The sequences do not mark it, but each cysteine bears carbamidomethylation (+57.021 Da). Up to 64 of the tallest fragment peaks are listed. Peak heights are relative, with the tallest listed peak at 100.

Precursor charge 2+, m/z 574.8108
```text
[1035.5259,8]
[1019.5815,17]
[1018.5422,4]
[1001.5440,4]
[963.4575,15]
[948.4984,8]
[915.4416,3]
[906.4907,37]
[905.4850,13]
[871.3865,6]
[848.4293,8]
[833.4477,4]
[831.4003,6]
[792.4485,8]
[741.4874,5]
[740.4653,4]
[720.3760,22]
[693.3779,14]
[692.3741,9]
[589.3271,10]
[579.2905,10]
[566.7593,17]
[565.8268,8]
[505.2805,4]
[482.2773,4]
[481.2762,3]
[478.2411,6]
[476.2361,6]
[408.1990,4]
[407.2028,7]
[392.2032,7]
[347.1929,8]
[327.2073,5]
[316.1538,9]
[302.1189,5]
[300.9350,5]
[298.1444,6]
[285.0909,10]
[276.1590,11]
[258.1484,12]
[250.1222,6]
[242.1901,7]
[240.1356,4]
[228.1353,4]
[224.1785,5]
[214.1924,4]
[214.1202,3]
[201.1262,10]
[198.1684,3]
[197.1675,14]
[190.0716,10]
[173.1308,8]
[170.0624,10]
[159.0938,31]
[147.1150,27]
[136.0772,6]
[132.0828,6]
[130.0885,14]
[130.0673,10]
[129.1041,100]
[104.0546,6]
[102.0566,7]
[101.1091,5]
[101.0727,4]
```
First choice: LSDISQINMK
Confidence: 0.99
Also possible: none in contention
Modified residues: none
Molecular formula: C48H85N13O17S
Calculated mass: 1147.5907 Da
Explained intensity: 37%
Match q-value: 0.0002
Source protein: MarR family winged helix-turn-helix transcriptional regulator (RAK27_03395, A0AAW9K5T4)
Position in protein: 3-12
Neutral mass: 1147.607 Da
Assignments: y1-H2O (129.1041), y1 (147.1150), y6 (720.3760), y1-NH3 (130.0885), b2 (201.1262), b3 (316.1538), y8 (948.4984), a2 (173.1308), y9 (1035.5259), y3 (392.2032), b3-H2O (298.1444), imm(M) (104.0546), imm(K) (101.1091), imm(Q) (101.0727), y4 (505.2805), y7 (833.4477)

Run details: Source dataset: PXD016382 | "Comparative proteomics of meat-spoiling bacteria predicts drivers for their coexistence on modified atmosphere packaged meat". Sample details: material: bacterial cells; medium: meat simulation medium; time: exponential growth phase. The digest was prepared with trypsin. Measured on Q Exactive HF-X (HCD).